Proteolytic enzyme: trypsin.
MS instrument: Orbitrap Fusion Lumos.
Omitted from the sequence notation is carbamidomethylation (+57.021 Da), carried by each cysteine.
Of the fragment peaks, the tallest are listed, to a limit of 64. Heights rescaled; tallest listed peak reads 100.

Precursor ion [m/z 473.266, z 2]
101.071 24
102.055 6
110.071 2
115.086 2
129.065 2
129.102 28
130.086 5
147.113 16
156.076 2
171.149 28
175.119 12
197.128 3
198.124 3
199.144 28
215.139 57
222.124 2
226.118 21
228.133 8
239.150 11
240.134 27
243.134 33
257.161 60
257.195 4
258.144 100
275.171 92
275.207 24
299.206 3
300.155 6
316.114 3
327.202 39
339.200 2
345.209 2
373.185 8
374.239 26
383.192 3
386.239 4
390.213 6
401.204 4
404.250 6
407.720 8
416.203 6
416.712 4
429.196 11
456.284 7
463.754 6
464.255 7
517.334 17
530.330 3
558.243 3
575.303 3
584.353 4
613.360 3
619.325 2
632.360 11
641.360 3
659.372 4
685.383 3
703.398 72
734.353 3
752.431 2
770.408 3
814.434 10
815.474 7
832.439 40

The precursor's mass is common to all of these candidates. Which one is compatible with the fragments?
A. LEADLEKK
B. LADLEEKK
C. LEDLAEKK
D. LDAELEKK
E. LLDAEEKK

The answer is A. Matches among the b and y ions: 9 for A, 5 for B, 6 for C, 7 for D and 4 for E.

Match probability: 99%
Annotated peaks:
mz,ion
147.11,y1
275.21,y2
404.25,y3
517.33,y4
632.36,y5
703.40,y6
832.44,y7
243.13,b2
429.20,b4
129.10,y1-H2O
130.09,y1-NH3
257.20,y2-H2O
386.24,y3-H2O
685.38,y6-H2O
814.43,y7-H2O
407.72,y7-H2O 2+
215.14,a2
401.20,a4
464.26,p-H2O 2+
300.16,int ADL
316.11,int EAD
102.06,immonium E